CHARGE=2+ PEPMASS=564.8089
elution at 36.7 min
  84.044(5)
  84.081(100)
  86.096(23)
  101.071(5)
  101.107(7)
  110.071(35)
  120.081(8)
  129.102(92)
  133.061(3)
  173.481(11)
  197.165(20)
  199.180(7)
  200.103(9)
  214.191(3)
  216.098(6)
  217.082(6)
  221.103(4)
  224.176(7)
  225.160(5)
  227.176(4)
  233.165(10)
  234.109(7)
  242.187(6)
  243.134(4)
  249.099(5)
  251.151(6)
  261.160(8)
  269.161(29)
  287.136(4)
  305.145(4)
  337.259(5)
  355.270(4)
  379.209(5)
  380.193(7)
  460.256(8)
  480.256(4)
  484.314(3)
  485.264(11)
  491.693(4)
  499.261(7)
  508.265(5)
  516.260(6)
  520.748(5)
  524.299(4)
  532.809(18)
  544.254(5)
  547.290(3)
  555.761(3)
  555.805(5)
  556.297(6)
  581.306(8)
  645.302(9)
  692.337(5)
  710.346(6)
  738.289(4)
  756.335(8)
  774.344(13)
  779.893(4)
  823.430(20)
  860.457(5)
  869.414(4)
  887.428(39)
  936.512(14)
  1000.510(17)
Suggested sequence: KLLETM[+15.9949]QHL [99%]
Calculated mass: 1127.6009 Da
Precursor mass error: +2.1 ppm
Share of listed intensity explained: 62%
Backbone bonds with an ion: 7 of 8
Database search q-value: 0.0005
Measured neutral mass: 1127.603 Da
Stretches of unproven order: M6-Q7
Assigned peaks:
  84.044(5) <immonium E-H2O>
  84.081(100) <immonium K-NH3>
  86.096(23) <immonium L/I>
  101.071(5) <immonium Q>
  101.107(7) <a1>
  110.071(35) <immonium H>
  120.081(8) <?>
  129.102(92) <?>
  133.061(3) <?>
  173.481(11) <?>
  197.165(20) <?>
  199.180(7) <?>
  200.103(9) <?>
  214.191(3) <a2>
  216.098(6) <?>
  217.082(6) <?>
  221.103(4) <?>
  224.176(7) <b2-H2O>
  225.160(5) <b2-NH3>
  227.176(4) <?>
  233.165(10) <?>
  234.109(7) <?>
  242.187(6) <b2>
  243.134(4) <?>
  249.099(5) <?>
  251.151(6) <y2-H2O>
  261.160(8) <?>
  269.161(29) <y2>
  287.136(4) <?>
  305.145(4) <?>
  337.259(5) <b3-H2O>
  355.270(4) <b3>
  379.209(5) <y3-H2O>
  380.193(7) <y3-NH3>
  460.256(8) <?>
  480.256(4) <y4-CH4SO>
  484.314(3) <b4>
  485.264(11) <?>
  491.693(4) <?>
  499.261(7) <b8 2+>
  508.265(5) <?>
  516.260(6) <?>
  520.748(5) <?>
  524.299(4) <?>
  532.809(18) <precursor-CH4SO 2+>
  544.254(5) <y4>
  547.290(3) <?>
  555.761(3) <?>
  555.805(5) <precursor-H2O 2+>
  556.297(6) <precursor-NH3 2+>
  581.306(8) <y5-CH4SO>
  645.302(9) <y5>
  692.337(5) <?>
  710.346(6) <y6-CH4SO>
  738.289(4) <?>
  756.335(8) <y6-H2O>
  774.344(13) <y6>
  779.893(4) <?>
  823.430(20) <y7-CH4SO>
  860.457(5) <b7>
  869.414(4) <y7-H2O>
  887.428(39) <y7>
  936.512(14) <y8-CH4SO>
  1000.510(17) <y8>

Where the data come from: Organism of origin: Homo sapiens. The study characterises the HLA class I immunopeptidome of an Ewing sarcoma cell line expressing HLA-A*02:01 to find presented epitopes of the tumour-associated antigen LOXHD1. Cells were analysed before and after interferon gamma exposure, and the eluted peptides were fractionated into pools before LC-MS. Recorded for this sample: run type: fraction series; strain: SK-N-MC expressing HLA-A*02:01; material: cells; health: Ewing sarcoma; treatment: interferon gamma; dose: 100 IU/mL; time: 24 h; extract: HLA class I peptides (bb7.2 immunoprecipitation); fraction: 10. Prep note: protease digestion skipped. Acquisition details: instrument Orbitrap Fusion, fragmentation HCD.